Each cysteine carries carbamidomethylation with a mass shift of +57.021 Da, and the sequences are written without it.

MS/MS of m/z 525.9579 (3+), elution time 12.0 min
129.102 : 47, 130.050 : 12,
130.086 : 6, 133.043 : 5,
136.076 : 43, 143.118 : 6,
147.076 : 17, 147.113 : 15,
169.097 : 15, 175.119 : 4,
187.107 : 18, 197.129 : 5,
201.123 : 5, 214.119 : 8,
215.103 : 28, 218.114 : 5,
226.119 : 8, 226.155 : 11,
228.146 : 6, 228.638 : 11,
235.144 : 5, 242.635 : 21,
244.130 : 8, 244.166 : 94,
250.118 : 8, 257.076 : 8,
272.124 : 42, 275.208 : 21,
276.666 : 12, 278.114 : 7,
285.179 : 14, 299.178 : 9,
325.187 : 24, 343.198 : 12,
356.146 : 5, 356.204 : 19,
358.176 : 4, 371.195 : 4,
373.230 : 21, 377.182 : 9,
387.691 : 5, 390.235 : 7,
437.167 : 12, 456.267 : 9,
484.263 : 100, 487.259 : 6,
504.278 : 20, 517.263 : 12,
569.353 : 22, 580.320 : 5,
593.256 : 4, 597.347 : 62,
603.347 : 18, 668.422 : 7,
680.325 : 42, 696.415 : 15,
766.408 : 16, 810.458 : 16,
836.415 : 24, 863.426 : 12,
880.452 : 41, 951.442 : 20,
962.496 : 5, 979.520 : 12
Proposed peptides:
* RAQQIVNYVNDKK (prob. 99%)
Molecular formula: C68H114N22O21; Matched intensity: 55%; Bonds covered: 11 of 12; Neutral mass: 1574.852 Da
Assigned peaks:
129.102 : 47 <y1-18>, 130.050 : 12 <?>,
130.086 : 6 <y1-17>, 133.043 : 5 <?>,
136.076 : 43 <imm(Y)>, 143.118 : 6 <?>,
147.076 : 17 <?>, 147.113 : 15 <y1>,
169.097 : 15 <?>, 175.119 : 4 <?>,
187.107 : 18 <y3-17^2>, 197.129 : 5 <?>,
201.123 : 5 <?>, 214.119 : 8 <int. VN>,
215.103 : 28 <?>, 218.114 : 5 <?>,
226.119 : 8 <?>, 226.155 : 11 <?>,
228.146 : 6 <b2>, 228.638 : 11 <?>,
235.144 : 5 <?>, 242.635 : 21 <b4^2>,
244.130 : 8 <y4-17^2>, 244.166 : 94 <?>,
250.118 : 8 <int. NY-28>, 257.076 : 8 <?>,
272.124 : 42 <?>, 275.208 : 21 <y2>,
276.666 : 12 <?>, 278.114 : 7 <int. NY>,
285.179 : 14 <?>, 299.178 : 9 <b5^2>,
325.187 : 24 <?>, 343.198 : 12 <?>,
356.146 : 5 <?>, 356.204 : 19 <b3>,
358.176 : 4 <?>, 371.195 : 4 <?>,
373.230 : 21 <?>, 377.182 : 9 <int. VNY>,
387.691 : 5 <?>, 390.235 : 7 <y3>,
437.167 : 12 <?>, 456.267 : 9 <a4>,
484.263 : 100 <b4>, 487.259 : 6 <?>,
504.278 : 20 <y4>, 517.263 : 12 <?>,
569.353 : 22 <a5>, 580.320 : 5 <b5-17>,
593.256 : 4 <?>, 597.347 : 62 <b5>,
603.347 : 18 <y5>, 668.422 : 7 <a6>,
680.325 : 42 <?>, 696.415 : 15 <b6>,
766.408 : 16 <y6>, 810.458 : 16 <b7>,
836.415 : 24 <?>, 863.426 : 12 <y7-17>,
880.452 : 41 <y7>, 951.442 : 20 <?>,
962.496 : 5 <y8-17>, 979.520 : 12 <y8>

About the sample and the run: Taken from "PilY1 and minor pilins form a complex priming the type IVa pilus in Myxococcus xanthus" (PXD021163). The sample was obtained from Myxococcus xanthus DK 1622. Sample details: strain: DK1622 derivative. The proteins had been digested by trypsin. Data were collected on Q Exactive.